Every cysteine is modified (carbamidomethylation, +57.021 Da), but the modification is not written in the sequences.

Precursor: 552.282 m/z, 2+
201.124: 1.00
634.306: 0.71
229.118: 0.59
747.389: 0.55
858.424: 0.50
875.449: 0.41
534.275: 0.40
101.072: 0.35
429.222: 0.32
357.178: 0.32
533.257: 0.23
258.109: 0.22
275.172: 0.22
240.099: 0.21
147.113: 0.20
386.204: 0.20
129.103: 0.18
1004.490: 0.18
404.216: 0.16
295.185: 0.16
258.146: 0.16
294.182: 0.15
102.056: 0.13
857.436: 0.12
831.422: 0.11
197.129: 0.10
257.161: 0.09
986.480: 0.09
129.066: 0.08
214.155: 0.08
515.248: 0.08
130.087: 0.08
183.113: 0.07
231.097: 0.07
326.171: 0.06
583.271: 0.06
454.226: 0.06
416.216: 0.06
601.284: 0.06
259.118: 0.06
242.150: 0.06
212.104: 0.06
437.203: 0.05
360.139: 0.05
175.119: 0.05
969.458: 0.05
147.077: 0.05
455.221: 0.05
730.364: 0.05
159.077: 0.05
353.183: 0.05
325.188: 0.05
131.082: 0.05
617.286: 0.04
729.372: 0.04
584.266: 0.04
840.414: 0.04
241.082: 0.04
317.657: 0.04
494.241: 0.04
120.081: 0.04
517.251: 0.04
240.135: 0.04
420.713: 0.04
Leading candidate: VEQLTEEQK
Confidence: 99%
PTMs: none
Bond coverage: 8 of 8
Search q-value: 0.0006
Protein: Troponin C, slow skeletal and cardiac muscles (TNNC1, P63316)
Location: 9-17
Cleavage: one end was not made by the enzyme
Explained peaks: immonium Q 101.072 | immonium E 102.056 | y1-H2O 129.103 | y1-NH3 130.087 | y1 147.113 | a2 201.124 | internal QL-CO 214.155 | b2 229.118 | internal TE 231.097 | internal EQ-H2O 240.099 | internal QL 242.150 | y2-H2O 257.161 | internal EQ 258.109 | y2-NH3 258.146 | y2 275.172 | y5++ 317.657 | b3 357.178 | internal TEE 360.139 | y3-H2O 386.204 | y3 404.216 | y7-H2O++ 429.222 | y8-NH3++ 494.241 | y4-H2O 515.248 | y4 533.257 | y5 634.306 | y6-H2O 729.372 | y6-NH3 730.364 | y6 747.389 | y7-H2O 857.436 | y7-NH3 858.424 | y7 875.449 | y8-H2O 986.480 | y8 1004.490

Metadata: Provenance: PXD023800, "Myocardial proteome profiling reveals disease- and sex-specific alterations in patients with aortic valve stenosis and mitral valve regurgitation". Organism: Homo sapiens. Sample details: run type: pooled QC; method: Q Exactive HF-X, label-free data-dependent acquisition, unfractionated. Peptides were generated by digestion with trypsin. For these spectra the fragmentation method was HCD.